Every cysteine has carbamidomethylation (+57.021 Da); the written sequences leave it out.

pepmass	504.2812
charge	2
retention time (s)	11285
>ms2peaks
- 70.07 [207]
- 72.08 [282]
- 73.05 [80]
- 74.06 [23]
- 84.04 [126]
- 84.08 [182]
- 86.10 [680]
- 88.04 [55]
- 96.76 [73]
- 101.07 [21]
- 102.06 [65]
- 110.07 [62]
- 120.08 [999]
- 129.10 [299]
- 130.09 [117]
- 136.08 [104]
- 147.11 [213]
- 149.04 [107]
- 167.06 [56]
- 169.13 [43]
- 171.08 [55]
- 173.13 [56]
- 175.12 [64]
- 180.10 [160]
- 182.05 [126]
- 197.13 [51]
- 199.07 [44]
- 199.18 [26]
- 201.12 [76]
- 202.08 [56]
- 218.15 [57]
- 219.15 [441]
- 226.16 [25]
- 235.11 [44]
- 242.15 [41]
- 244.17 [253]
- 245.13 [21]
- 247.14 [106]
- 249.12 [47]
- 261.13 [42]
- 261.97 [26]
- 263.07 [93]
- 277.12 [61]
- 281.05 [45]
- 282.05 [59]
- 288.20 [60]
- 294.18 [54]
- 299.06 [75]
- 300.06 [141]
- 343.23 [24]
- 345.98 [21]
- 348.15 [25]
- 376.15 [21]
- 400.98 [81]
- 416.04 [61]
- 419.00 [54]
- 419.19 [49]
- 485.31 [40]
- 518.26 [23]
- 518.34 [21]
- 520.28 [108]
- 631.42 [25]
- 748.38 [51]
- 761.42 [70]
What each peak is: y1 +K 147.11; y2 +P 244.17; y3 +V 343.23; y5 +AA 485.31; y7 +FE 761.42; b2 +FV 247.14; y1-H2O 129.10; y1-NH3 130.09; y2-H2O 226.16; a2 219.15; internal-VP-CO 169.13; internal-VP 197.13; internal-AAV 242.15; internal-FE-CO 249.12; internal-FE 277.12; internal-FEA 348.15; internal-FEAA 419.19; imm. P 70.07; imm. V 72.08; imm. E-H2O 84.04; imm. K-NH3 84.08; imm. E 102.06; imm. F 120.08
Possible peptides: {"FVFEAAVPK": 0.99}
Elemental formula: C50H74N10O12; Theoretical neutral mass: 1006.5488 Da; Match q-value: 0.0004; From protein: VHS domain-containing protein (TRIADDRAFT_52898, B3RMR6); Protein positions: 620-628

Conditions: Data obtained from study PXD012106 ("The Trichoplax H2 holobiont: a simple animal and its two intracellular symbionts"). Organism(s): Trichoplax sp. H2. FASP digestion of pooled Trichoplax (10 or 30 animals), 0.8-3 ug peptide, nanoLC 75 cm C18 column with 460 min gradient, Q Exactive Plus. Sample conditions: material: whole animals. Protease for the digest: trypsin. These are HCD spectra.